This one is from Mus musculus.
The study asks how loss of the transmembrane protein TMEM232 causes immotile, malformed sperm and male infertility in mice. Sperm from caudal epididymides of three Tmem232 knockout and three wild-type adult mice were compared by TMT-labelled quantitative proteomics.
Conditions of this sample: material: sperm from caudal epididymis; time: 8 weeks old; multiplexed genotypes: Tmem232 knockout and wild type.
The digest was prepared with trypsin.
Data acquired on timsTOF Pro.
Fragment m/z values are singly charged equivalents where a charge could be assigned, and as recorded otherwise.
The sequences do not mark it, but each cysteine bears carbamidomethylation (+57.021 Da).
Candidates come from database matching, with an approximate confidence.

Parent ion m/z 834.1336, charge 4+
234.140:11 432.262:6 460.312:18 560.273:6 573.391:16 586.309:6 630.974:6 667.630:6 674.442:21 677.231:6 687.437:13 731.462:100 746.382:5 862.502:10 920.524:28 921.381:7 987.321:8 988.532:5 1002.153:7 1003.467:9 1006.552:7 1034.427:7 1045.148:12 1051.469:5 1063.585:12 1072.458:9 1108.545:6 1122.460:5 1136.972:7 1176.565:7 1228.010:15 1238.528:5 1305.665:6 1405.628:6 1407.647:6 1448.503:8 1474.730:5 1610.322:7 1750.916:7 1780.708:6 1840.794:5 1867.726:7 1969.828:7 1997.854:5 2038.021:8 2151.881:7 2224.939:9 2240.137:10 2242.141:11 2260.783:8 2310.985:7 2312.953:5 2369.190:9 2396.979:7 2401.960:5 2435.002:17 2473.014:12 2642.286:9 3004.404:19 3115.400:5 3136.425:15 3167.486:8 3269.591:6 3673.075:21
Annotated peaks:
mz,ion
460.312,y(4)
573.391,y(5)
674.442,y(6)
731.462,y(7)
862.502,y(8)
987.321,b(8)
988.532,y(10)-H2O
1002.153,y(29)³⁺
1006.552,y(10)
1045.148,y(30)³⁺
1063.585,y(11)
1228.010,b(24)-NH3²⁺
1780.708,b(15)-H2O
1867.726,b(16)-H2O
2151.881,b(20)-H2O
2396.979,b(23)-H2O
3004.404,y(29)
3115.400,y(30)-H2O
Proposed sequence: EAESCDCLQGFQLTHSLGGGTGSGMGTLLISK and a sodium ion in place of a proton (+21.982 Da), position not fixed by the fragments - tentative, 40%
Precursor neutral mass: 3332.505 Da